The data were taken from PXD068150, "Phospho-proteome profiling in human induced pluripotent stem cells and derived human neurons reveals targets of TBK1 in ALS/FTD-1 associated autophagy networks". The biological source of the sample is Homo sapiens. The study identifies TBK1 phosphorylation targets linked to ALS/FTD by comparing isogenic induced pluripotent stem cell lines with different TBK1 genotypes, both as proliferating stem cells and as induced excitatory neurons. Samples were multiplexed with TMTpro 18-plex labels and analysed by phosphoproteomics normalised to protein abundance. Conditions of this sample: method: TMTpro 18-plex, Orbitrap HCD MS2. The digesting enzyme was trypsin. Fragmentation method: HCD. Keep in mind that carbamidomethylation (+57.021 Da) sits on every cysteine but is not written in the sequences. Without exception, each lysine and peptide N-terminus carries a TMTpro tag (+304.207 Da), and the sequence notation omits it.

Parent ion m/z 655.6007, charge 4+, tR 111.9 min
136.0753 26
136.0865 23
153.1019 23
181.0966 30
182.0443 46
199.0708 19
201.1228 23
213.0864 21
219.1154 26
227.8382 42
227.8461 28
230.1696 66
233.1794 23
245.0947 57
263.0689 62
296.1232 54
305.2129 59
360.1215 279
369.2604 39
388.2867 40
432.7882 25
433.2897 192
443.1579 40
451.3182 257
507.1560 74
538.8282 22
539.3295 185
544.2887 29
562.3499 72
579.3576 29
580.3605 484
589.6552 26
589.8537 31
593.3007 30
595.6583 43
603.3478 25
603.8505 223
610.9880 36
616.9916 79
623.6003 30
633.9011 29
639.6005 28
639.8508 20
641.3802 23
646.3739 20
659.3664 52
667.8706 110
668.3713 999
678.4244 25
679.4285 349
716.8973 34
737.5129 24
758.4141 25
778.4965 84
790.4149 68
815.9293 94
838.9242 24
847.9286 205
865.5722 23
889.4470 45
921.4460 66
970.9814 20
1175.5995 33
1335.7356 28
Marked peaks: {"451.32": "y1 +K", "580.36": "y2 +E", "679.43": "y3 +V", "778.50": "y4 +V", "737.51": "b1 +K", "369.26": "b1++", "865.57": "b2 +Q", "433.29": "b2++", "539.33": "b4++ +PD", "603.85": "b5++ +E", "1335.74": "b6 +E", "668.37": "b6++", "716.90": "b7++ +P", "790.41": "b8++ +M[Oxidation]", "847.93": "b9++ +D", "921.45": "b10++ +M[Oxidation]", "970.98": "b11++ +V", "562.35": "y2-H2O", "659.37": "b6-H2O++", "838.92": "b9-H2O++", "639.60": "prec-CH4SO++++", "213.09": "internal-PD", "245.09": "internal-PM[Oxidation]", "263.07": "internal-M[Oxidation]D", "360.12": "internal-PM[Oxidation]D", "507.16": "internal-PM[Oxidation]DM[Oxidation]", "305.21": "intact tag", "639.85": "prec-CH4SO++++ M+1"}
Proposed peptide: KQPDEEPM[Oxidation]DM[Oxidation]VVEK
Conf.: 0.99
Competing matches: n/a
Modified residues: oxidation on M8 and oxidation on M10
Calculated monoisotopic mass: 2618.3753 Da
Bonds covered: 12 of 13
Residues the ladder does not order: P3-D4